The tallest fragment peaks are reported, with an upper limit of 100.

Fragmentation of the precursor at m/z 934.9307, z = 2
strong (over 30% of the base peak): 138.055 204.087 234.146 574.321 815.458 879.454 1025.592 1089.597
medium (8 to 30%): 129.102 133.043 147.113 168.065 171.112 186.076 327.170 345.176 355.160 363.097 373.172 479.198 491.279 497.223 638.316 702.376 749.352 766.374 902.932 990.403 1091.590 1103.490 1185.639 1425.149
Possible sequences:
  LGSDC[Carbamidomethyl]SC[Carbamidomethyl]PILQM[Oxidation]KESK [99%]
Modifications: carbamidomethylation on C5, carbamidomethylation on C7 and oxidation on M12 | Elemental formula: C75H129N21O28S3 | Precursor error: -0.5 ppm
Interpreted peaks:
129.102 → y1-H2O
133.043 → immonium C(cam)
147.113 → y1
171.112 → b2
234.146 → y2
345.176 → y3-H2O
355.160 → b4-H2O
363.097 → int. SDC[Carbamidomethyl]
373.172 → b4
491.279 → y4
574.321 → y5-CH4SO
638.316 → y5
702.376 → y6-CH4SO
749.352 → y6-NH3
766.374 → y6
815.458 → y7-CH4SO
879.454 → y7
902.932 → prec-CH4SO++
990.403 → b9
1025.592 → y9-CH4SO
1089.597 → y9
1103.490 → b10

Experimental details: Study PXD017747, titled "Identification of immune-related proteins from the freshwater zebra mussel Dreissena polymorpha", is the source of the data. The specimen is from Dreissena polymorpha. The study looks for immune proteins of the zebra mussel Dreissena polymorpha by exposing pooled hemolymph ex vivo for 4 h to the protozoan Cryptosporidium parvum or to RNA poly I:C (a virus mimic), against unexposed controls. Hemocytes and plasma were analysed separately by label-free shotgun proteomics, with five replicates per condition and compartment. Proteins were digested with trypsin. Measured on Q Exactive HF.